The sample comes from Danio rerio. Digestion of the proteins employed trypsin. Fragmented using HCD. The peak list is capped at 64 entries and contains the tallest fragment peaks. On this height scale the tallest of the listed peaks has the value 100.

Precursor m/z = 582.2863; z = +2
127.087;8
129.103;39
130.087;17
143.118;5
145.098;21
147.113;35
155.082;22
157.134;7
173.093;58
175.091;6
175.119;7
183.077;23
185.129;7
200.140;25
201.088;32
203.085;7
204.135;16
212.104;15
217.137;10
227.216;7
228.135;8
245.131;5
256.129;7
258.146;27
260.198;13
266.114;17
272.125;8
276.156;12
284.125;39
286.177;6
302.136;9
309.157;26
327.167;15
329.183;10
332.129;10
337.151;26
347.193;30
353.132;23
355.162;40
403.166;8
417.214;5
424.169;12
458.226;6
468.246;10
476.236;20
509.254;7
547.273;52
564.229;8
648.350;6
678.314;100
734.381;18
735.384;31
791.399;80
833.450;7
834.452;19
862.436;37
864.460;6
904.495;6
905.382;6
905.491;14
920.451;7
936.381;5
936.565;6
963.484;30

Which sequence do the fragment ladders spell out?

With a charge of 2+, the precursor at m/z 582.2863 amounts to 1162.558 Da as a neutral molecule.

Start at 19.018 (water plus a proton) and follow the y series from the C-terminus:
y1 147.113: +128.095 = K
y2 276.156: +129.043 = E
y3 347.193: +71.037 = A
y4 476.236: +129.043 = E
y5 547.273: +71.037 = A
y6 678.314: +131.041 = M
y7 791.399: +113.085 = L/I
y8 862.436: +71.037 = A
y9 963.484: +101.048 = T
Step from the last y ion to MH+: 200.08 = possibly A + E, or C + P

The b ions, taken from the N-terminus, build up from a proton (1.007):
b2 201.088: +200.081 = possibly A + E, or C + P
b3 302.136: +101.048 = T

Reading, N- to C-terminus: [200.081]TALMAEAEK (unresolved stretches are given as masses). Leu and Ile weigh the same, so both are written L.

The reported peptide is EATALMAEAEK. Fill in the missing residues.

200.081 = EA (calculated 200.080)
Total: 1162.554 Da calculated, 1162.558 Da from the precursor.

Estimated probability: 99%
Peak assignments:
| m/z | ion |
|---|---|
| 147.11 | y_1 |
| 276.16 | y_2 |
| 347.19 | y_3 |
| 476.24 | y_4 |
| 547.27 | y_5 |
| 678.31 | y_6 |
| 791.40 | y_7 |
| 862.44 | y_8 |
| 963.48 | y_9 |
| 201.09 | b_2 |
| 302.14 | b_3 |
| 129.10 | y_1-18 |
| 130.09 | y_1-17 |
| 258.15 | y_2-18 |
| 329.18 | y_3-18 |
| 458.23 | y_4-18 |
| 509.25 | y_10-17^2+ |
| 183.08 | b_2-18 |
| 284.13 | b_3-18 |
| 355.16 | b_4-18 |
| 468.25 | b_5-18 |
| 173.09 | a_2 |
| 157.13 | int(AL-28) |
| 175.09 | int(MA-28) |
| 185.13 | int(AL) |
| 203.09 | int(MA) |
| 217.14 | int(LM-28) |
| 245.13 | int(LM) |
| 272.13 | int(AEA) |
| 286.18 | int(TAL) |
| 332.13 | int(MAE) |
| 403.17 | int(MAEA) |